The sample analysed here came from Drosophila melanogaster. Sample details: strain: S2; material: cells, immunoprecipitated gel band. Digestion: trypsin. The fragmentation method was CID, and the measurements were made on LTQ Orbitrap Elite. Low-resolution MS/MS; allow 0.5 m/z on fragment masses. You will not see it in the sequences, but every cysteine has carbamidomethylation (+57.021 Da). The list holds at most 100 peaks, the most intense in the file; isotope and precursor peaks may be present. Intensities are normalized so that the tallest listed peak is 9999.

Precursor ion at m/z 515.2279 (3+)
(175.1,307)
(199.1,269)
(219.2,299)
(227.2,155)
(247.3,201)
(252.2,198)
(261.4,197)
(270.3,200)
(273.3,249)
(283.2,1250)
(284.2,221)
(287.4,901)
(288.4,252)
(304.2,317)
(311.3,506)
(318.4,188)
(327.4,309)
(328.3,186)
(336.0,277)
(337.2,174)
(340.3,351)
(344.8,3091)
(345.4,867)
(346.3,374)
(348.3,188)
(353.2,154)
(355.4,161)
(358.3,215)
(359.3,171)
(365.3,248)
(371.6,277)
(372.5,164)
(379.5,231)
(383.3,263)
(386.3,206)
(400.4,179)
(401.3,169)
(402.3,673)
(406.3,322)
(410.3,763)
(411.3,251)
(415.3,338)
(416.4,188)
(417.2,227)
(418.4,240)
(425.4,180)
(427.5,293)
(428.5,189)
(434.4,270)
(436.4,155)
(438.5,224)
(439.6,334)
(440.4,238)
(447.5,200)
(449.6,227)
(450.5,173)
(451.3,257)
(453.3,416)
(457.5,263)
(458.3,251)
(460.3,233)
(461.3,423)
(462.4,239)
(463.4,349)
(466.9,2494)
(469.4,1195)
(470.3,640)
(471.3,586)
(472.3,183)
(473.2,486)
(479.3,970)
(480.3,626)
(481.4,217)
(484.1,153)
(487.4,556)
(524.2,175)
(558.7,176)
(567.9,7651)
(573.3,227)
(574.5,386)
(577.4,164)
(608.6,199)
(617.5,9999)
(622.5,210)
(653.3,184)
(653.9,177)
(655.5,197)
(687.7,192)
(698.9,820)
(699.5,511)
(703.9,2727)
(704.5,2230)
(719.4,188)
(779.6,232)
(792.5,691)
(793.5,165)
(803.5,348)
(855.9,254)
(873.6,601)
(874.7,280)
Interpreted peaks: 617.5 (y10^2) | 567.9 (y9^2) | 344.8 (y5^2) | 466.9 (y7^2) | 283.2 (a2) | 479.3 (b4-H2O) | 287.4 (y4^2) | 698.9 (y11^2) | 410.3 (b3) | 803.5 (y6) | 304.2 (y2) | 175.1 (y1) | 411.3 (b3 isotope) | 573.3 (y4) | 417.2 (y3)
Rank 1: M[+15.9949]YVSDEDDRLER [99%]
PTMs: oxidation on M1; Molecular formula: C62H98N18O26S; Monoisotopic mass: 1542.6620 Da; Matched intensity: 50%; Backbone bonds with an ion: 10 of 11; Source protein: Protein timeless (tim, P49021); Location: 1378-1389; Organism: Drosophila melanogaster; Measured neutral mass: 1542.662 Da